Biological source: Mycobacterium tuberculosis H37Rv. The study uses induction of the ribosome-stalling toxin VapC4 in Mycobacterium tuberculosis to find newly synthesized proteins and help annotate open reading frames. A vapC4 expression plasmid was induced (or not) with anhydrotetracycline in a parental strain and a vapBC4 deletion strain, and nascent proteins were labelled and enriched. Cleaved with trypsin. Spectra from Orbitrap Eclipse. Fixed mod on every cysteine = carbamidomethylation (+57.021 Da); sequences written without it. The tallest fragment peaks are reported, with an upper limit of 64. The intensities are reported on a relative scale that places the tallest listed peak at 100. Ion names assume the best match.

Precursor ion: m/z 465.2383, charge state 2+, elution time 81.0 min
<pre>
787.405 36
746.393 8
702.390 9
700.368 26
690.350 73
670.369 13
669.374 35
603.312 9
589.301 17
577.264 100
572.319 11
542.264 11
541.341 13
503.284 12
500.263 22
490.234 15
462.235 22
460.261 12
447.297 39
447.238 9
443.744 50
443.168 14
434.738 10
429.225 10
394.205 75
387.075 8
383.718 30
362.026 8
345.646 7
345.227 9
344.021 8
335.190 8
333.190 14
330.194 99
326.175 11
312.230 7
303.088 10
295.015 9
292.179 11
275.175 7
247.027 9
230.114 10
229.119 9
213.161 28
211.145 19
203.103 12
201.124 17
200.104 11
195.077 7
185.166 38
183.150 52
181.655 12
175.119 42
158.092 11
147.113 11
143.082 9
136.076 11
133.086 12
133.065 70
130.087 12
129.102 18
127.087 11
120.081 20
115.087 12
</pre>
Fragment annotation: y1 = 175.119, y3 = 333.190, y4 = 462.235, y5 = 577.264, y6 = 690.350, y7 = 787.405, y7^2 = 394.205, b2 = 143.082, y1-NH3 = 158.092, a2 = 115.087, internal-PLD = 326.175
Proposed peptide: AAPLDEASR (high, 99%)
Modifications: none; Formula: C38H64N12O15; Calculated monoisotopic mass: 928.4614 Da; Share of listed intensity explained: 30%; Backbone bonds with an ion: 6 of 8; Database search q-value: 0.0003